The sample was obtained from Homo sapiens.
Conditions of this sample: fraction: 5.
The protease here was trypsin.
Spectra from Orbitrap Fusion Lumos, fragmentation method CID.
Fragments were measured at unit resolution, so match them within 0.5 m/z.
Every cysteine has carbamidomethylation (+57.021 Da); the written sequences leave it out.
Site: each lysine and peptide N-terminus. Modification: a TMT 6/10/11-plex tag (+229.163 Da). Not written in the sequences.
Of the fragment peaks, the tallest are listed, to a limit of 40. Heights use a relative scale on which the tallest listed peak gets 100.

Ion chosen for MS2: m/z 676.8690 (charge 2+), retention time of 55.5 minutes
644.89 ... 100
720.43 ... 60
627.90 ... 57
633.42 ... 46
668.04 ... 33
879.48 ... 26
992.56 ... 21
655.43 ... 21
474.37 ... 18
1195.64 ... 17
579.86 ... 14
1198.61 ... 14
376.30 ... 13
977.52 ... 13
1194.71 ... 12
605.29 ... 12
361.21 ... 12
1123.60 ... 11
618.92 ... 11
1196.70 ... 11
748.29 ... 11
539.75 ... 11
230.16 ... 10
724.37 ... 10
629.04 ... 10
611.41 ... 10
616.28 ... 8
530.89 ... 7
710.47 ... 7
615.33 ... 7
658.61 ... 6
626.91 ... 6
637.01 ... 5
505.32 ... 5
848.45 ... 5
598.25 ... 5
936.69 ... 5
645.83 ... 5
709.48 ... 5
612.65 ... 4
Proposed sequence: MIMDQEK
Est. probability: 0.99
Lower-ranked matches: none found
Modified residues: only the fixed ones; Monoisotopic mass: 1351.7245 Da; Mass error: -0.8 ppm; Bonds covered: 6 of 6; Source protein: General transcription factor 3C polypeptide 1 (GTF3C1, Q12789); Precursor neutral mass: 1351.723 Da; Stretches of unproven order: none
What each peak is: y1 at 376.30, y2 at 505.32, y3 at 633.42, y4 at 748.29, y5 at 879.48, y6 at 992.56, b1 at 361.21, b2 at 474.37, b3 at 605.29, b4 at 720.43, b5 at 848.45, b6 at 977.52, y3-H2O at 615.33, y3-NH3 at 616.28, precursor-H2O(2+) at 668.04